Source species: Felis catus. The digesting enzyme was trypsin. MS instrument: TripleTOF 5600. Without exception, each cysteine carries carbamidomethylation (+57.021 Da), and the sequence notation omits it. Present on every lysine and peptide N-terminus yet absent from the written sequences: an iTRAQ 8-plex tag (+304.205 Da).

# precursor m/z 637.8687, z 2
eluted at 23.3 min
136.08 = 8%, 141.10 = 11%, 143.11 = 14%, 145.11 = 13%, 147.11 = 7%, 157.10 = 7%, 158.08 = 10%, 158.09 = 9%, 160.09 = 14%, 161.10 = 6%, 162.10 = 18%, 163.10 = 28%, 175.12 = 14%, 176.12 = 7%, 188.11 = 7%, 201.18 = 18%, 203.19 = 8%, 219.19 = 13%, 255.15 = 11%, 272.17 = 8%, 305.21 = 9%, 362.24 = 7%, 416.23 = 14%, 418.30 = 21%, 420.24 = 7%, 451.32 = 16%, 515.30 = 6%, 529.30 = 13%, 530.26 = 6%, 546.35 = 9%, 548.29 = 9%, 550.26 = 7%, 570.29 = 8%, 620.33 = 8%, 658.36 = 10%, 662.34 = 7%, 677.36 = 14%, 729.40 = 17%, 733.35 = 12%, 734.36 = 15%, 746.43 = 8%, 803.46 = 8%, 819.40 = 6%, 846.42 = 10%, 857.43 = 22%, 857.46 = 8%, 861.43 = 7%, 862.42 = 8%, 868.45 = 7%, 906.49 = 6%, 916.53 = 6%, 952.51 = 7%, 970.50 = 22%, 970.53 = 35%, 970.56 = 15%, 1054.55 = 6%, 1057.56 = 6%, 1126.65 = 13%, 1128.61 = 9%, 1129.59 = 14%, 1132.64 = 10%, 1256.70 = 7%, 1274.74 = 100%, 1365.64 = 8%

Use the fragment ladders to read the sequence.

The precursor has m/z 637.8687 and charge 2+, which gives a neutral mass of 1273.723 Da.

y fragments, read from the C-terminus, starting with one water and one proton (19.018):
y1 175.12: +156.10 = R
y2 272.17: +97.05 = P
y? 529.30: +257.13 = tentatively A + W, or R + T, order unknown
y? 658.36: +129.06 = E
y? 729.40: +71.04 = A
y? 857.46: +128.06 = Q
How far from the last y ion to MH+? 417.27 = L/I with the terminal +304.21

From the N-terminus, the b series, with one proton (1.007) as its origin:
b1 418.30: +417.29 = L/I with the terminal +304.21
b2 546.35: +128.05 = Q
b4 746.43: +200.08 = tentatively A + E, order unknown
b5 803.46: +57.03 = G
b6 916.53: +113.07 = L/I
How far from the last b ion to MH+ minus water? 340.19 = a stretch that the mass alone does not identify

From b 916.53, y 272.17 and the neutral mass: 87.04 = S

The matching peptide is LQAEGLSPR; 1273.730 Da is its calculated mass. Telling L from I takes more than these masses.

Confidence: 0.99
Peak labels: 158.09 -> y1-NH3+; 175.12 -> y1+; 255.15 -> y2-NH3+; 272.17 -> y2+; 418.30 -> b1+; 529.30 -> y5+; 546.35 -> b2+; 658.36 -> y6+; 729.40 -> y7+; 746.43 -> b4+; 803.46 -> b5+; 857.46 -> y8+; 916.53 -> b6+; 1274.74 -> parent+